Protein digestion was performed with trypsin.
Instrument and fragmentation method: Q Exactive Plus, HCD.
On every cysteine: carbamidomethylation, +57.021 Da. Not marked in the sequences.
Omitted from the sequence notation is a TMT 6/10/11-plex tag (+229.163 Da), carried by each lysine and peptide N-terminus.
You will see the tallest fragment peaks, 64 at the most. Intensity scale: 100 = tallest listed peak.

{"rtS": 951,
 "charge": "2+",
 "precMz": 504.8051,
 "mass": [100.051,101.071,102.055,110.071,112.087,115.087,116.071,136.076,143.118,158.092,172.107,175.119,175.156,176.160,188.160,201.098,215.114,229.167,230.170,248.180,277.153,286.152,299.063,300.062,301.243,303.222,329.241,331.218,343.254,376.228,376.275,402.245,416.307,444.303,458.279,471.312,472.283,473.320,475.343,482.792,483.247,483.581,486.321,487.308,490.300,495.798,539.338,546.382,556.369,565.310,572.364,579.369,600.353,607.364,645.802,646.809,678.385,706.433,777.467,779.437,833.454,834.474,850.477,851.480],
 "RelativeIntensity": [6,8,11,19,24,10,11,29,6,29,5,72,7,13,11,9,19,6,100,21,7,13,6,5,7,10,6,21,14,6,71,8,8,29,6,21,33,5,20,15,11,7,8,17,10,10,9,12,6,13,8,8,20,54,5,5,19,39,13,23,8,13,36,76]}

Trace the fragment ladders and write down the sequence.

The precursor sits at m/z 504.8051 with charge 2+, so the neutral mass is 1007.596 Da.

y ladder, starting at 19.018 for water plus a proton, read from the C-terminus:
y1 175.119: +156.101 = R
y(n) 402.245: +227.126 = a mass that would fit A + R, or L/I + N, or Q + V
y(n) 565.310: +163.065 = Y
Gap between the last y ion and the whole peptide (MH+): 443.29 = a mass that would fit L/I + T, after taking off the terminal +229.16

b series, N-terminal residue first, counted from a proton (1.007):
b1 331.218: +330.211 = T with the terminal +229.16
b2 444.303: +113.085 = L/I
b3 607.364: +163.061 = Y
b4 706.433: +99.069 = V
b5 777.467: +71.034 = A
From the end of the b ladder to the whole peptide (MH+, less water): 213.13 = a mass that would fit G + R, or N + V

Joining the ladders at b 777.467 and y 175.119: 57.02 = G

Assigned peptide TLYVAGR, theoretical mass 1007.597 Da. The mass differences alone cannot distinguish L from I.

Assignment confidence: 0.99
What each peak is: 230.170 [intact tag], 175.119 [y1], 607.364 [b3], 706.433 [b4], 158.092 [y1-NH3], 136.076 [imm(Y)], 444.303 [b2], 112.087 [imm(R-NH3)], 331.218 [b1], 215.114 [y2-NH3], 565.310 [y5], 286.152 [y3-NH3], 777.467 [b5], 495.798 [p-H2O 2+], 303.222 [a1], 579.369 [a3], 402.245 [y4], 416.307 [a2]